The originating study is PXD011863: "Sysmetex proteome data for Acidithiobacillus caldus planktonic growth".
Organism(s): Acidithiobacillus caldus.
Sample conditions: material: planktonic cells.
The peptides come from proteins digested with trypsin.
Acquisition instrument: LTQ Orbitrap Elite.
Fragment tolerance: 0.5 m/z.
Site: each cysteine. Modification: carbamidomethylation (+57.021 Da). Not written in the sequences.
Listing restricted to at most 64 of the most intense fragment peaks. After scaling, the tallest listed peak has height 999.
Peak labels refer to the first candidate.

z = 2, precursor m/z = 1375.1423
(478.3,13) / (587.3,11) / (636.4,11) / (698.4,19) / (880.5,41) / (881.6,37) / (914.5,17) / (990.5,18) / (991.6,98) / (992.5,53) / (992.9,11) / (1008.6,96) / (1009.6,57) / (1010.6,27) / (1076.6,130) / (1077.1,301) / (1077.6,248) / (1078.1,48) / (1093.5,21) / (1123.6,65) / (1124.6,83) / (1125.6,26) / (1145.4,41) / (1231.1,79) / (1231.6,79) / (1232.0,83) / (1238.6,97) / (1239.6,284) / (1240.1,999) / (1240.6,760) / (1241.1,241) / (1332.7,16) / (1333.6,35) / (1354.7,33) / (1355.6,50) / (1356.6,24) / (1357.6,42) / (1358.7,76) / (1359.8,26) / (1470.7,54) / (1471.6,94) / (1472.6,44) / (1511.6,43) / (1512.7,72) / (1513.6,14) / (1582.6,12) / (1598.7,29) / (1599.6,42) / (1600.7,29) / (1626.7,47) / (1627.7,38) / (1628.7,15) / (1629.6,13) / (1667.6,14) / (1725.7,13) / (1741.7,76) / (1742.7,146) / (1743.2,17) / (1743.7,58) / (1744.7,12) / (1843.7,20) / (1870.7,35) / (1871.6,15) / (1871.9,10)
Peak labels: 478.3 -> y4; 636.4 -> y6; 880.5 -> y8; 991.6 -> y9-NH3; 992.5 -> y9-NH3 isotope; 1008.6 -> y9; 1009.6 -> y9 isotope; 1076.6 -> y20^2+; 1123.6 -> y10; 1238.6 -> y11 or b12; 1239.6 -> y23^2+; 1598.7 -> a16; 1626.7 -> b16; 1627.7 -> b16 isotope; 1741.7 -> b17
ID: GVDPNDGAQVERSADDDQPFSALAFK
Posterior probability: 90%
Modifications: none; Formula: C117H177N33O44; Monoisotopic mass: 2748.2627 Da; Error: +2.7 ppm; Matched intensity: 21%; Bonds covered: 7 of 25; Protein match: Elongation factor G (fusA, A0A1E7YXP9); Position in protein: 297-322